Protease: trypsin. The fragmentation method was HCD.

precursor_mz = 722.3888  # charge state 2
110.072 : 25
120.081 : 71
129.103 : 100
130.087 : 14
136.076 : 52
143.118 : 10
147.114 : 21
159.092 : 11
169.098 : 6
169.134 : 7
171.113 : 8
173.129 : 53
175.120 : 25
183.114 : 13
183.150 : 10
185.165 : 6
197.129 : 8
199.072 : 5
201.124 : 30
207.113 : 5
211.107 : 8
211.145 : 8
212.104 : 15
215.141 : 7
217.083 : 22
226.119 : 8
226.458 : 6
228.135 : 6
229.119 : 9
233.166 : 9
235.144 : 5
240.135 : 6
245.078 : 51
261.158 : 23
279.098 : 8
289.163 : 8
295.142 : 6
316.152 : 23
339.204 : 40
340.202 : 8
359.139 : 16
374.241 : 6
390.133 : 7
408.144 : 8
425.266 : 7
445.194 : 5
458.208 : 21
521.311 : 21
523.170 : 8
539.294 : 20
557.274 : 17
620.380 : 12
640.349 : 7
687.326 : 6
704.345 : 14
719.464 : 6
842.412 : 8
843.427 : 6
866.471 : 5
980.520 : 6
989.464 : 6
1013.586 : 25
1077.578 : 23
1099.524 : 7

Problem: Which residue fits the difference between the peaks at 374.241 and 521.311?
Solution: The distance between the peaks is 147.070, which fits the residue mass of phenylalanine (F), 147.068.

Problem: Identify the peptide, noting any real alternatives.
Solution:
* [-17.0265]-QVGVPNM[+15.9949]VVFLNK, 0.99

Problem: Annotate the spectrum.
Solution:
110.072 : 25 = unassigned
120.081 : 71 = F immonium
129.103 : 100 = y1-H2O+
130.087 : 14 = y1-NH3+
136.076 : 52 = unassigned
143.118 : 10 = unassigned
147.114 : 21 = y1+
159.092 : 11 = unassigned
169.098 : 6 = unassigned
169.134 : 7 = unassigned
171.113 : 8 = unassigned
173.129 : 53 = unassigned
175.120 : 25 = unassigned
183.114 : 13 = a2+
183.150 : 10 = unassigned
185.165 : 6 = unassigned
197.129 : 8 = unassigned
199.072 : 5 = unassigned
201.124 : 30 = unassigned
207.113 : 5 = unassigned
211.107 : 8 = b2+
211.145 : 8 = unassigned
212.104 : 15 = unassigned
215.141 : 7 = unassigned
217.083 : 22 = unassigned
226.119 : 8 = unassigned
226.458 : 6 = unassigned
228.135 : 6 = unassigned
229.119 : 9 = unassigned
233.166 : 9 = unassigned
235.144 : 5 = unassigned
240.135 : 6 = a3+
245.078 : 51 = unassigned
261.158 : 23 = y2+
279.098 : 8 = unassigned
289.163 : 8 = unassigned
295.142 : 6 = unassigned
316.152 : 23 = unassigned
339.204 : 40 = unassigned
340.202 : 8 = unassigned
359.139 : 16 = internal PNM[+15.9949]
374.241 : 6 = y3+
390.133 : 7 = unassigned
408.144 : 8 = unassigned
425.266 : 7 = unassigned
445.194 : 5 = unassigned
458.208 : 21 = internal VPNM[+15.9949]
521.311 : 21 = y4+
523.170 : 8 = unassigned
539.294 : 20 = y9++
557.274 : 17 = internal PNM[+15.9949]VV
620.380 : 12 = y5+
640.349 : 7 = unassigned
687.326 : 6 = unassigned
704.345 : 14 = internal PNM[+15.9949]VVF
719.464 : 6 = unassigned
842.412 : 8 = unassigned
843.427 : 6 = unassigned
866.471 : 5 = unassigned
980.520 : 6 = y8+
989.464 : 6 = unassigned
1013.586 : 25 = y9-CH4SO+
1077.578 : 23 = y9+
1099.524 : 7 = unassigned

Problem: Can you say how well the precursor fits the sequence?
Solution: Compared with the calculated m/z (722.3869), the error amounts to +2.7 ppm.